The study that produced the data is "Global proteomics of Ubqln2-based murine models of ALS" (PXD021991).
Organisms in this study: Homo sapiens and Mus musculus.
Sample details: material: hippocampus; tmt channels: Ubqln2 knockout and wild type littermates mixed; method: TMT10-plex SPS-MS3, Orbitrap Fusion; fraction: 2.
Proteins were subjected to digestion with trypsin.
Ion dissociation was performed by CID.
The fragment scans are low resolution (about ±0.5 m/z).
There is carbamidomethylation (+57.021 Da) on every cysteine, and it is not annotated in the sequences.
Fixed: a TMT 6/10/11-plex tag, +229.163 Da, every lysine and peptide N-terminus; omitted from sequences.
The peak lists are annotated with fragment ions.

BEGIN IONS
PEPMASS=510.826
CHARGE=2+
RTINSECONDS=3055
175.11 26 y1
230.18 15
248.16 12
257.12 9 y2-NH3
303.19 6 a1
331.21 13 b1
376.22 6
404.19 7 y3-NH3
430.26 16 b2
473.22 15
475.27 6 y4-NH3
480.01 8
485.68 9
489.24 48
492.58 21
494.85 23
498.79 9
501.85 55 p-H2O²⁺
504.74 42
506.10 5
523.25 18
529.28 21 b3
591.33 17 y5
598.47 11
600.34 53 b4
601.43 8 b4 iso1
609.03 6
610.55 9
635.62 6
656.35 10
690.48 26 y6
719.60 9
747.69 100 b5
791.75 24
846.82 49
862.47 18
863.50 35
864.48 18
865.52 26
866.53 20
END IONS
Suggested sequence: TVVAFVR
Assignment confidence: firm
Mods: only the fixed ones
Chemical formula: C45[13C]4H82N11[15N]O11
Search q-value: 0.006
Observed mass: 1019.637 Da
Order not shown by the fragments: none